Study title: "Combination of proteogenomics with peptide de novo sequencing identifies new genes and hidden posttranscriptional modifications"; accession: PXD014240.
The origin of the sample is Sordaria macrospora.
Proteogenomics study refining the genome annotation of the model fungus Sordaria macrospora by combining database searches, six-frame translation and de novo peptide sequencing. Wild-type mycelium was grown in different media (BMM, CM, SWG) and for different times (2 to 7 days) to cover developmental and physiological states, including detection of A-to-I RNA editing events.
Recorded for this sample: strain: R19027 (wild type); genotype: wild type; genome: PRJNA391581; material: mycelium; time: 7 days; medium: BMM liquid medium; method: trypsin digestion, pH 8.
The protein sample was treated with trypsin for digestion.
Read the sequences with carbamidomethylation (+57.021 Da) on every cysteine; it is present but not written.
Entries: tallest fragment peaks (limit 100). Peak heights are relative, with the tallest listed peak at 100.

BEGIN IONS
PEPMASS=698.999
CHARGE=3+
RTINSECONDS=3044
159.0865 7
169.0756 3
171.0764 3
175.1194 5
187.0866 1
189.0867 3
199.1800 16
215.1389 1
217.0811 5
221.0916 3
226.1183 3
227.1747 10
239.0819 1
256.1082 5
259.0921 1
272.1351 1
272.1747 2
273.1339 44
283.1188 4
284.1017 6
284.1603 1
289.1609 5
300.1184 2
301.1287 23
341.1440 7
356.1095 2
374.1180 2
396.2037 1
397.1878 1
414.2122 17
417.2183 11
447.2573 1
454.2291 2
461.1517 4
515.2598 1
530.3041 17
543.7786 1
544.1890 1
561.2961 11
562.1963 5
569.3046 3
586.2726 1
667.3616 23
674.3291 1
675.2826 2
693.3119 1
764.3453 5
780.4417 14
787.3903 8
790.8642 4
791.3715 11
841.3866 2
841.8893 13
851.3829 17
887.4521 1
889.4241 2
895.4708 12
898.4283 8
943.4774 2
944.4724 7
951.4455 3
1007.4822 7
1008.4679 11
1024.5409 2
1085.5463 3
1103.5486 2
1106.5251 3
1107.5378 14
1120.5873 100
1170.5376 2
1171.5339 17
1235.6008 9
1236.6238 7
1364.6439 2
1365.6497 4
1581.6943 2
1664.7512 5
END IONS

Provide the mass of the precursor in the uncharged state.
2093.975 Da. Working: subtract the proton mass 1.00728 from the m/z, then multiply by 3.

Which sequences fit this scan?
1. NWLTSEEDPQDLHLQNR | secure

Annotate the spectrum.
175.1194: y1 | 289.1609: y2 | 417.2183: y3 | 530.3041: y4 | 667.3616: y5 | 780.4417: y6 | 895.4708: y7 | 1120.5873: y9 | 1235.6008: y10 | 1364.6439: y11 | 790.8642: y13^2 | 841.3866: y14^2 | 301.1287: b2 | 414.2122: b3 | 515.2598: b4 | 272.1351: y2-NH3 | 1103.5486: y9-NH3 | 1664.7512: y14-NH3 | 889.4241: y15-NH3^2 | 283.1188: b2-H2O | 284.1017: b2-NH3 | 396.2037: b3-H2O | 397.1878: b3-NH3 | 273.1339: a2 | 693.3119: precursor-NH3^3 | 171.0764: int. TS-H2O | 189.0867: int. TS | 215.1389: int. LT | 217.0811: int. SE | 226.1183: int. PQ | 259.0921: int. EE | 341.1440: int. DPQ | 356.1095: int. EED-H2O | 374.1180: int. EED | 454.2291: int. PQDL | 461.1517: int. SEED
Probable co-eluting peptide: LIYGVSAM(+15.99)QGWR (2+, m/z 698.86): 227.1747: b2 | 447.2573: b4 | 764.3453: y6 | 851.3829: y7 | 1170.5376: y10